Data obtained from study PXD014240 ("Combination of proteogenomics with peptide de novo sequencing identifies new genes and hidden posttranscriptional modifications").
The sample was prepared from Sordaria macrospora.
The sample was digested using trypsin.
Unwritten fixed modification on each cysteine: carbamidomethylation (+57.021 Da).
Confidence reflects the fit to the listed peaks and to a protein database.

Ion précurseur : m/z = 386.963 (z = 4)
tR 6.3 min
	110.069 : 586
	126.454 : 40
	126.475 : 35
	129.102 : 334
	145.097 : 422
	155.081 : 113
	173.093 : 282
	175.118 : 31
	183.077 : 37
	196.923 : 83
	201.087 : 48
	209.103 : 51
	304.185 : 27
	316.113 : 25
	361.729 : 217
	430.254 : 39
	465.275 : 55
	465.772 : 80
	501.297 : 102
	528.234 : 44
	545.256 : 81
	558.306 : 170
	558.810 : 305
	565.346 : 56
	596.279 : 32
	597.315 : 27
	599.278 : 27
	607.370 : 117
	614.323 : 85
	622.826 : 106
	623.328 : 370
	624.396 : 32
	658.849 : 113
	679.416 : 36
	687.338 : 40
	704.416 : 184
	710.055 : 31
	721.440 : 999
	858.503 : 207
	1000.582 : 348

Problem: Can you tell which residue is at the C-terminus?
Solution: Arginine (R).

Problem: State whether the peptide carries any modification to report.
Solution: No modifications to list.

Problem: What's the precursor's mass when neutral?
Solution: Taking the proton mass 1.00728 off the m/z and then multiplying by 4 gives 1543.823 Da.

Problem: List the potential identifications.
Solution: KTAEDAAHPPRVPR
Confidence in the match: 0.99

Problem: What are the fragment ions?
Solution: 175.118: y1, 624.396: y5, 721.440: y6, 858.503: y7, 465.275: y8++, 1000.582: y9, 558.306: y10++, 622.826: y11++, 545.256: b5, 687.338: b7, 607.370: y5-NH3, 304.185: y5-NH3++, 704.416: y6-NH3, 614.323: y11-NH3++, 528.234: b5-NH3, 145.097: int. TA-CO, 155.081: int. TA-H2O, 173.093: int. TA, 183.077: int. AE-H2O, 201.087: int. AE, 209.103: int. AH, 316.113: int. AED, 110.069: immonium H

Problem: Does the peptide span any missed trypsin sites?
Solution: 2, namely after K1 and R11.

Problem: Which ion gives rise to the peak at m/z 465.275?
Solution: The peak at m/z 465.275 comes from y8++, that is, the last 8 residues (AHPPRVPR), charge 2+.

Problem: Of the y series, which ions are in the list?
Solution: y1, y5, y6, y7, y8, y9, y10 and y11.

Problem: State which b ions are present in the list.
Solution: b5 and b7.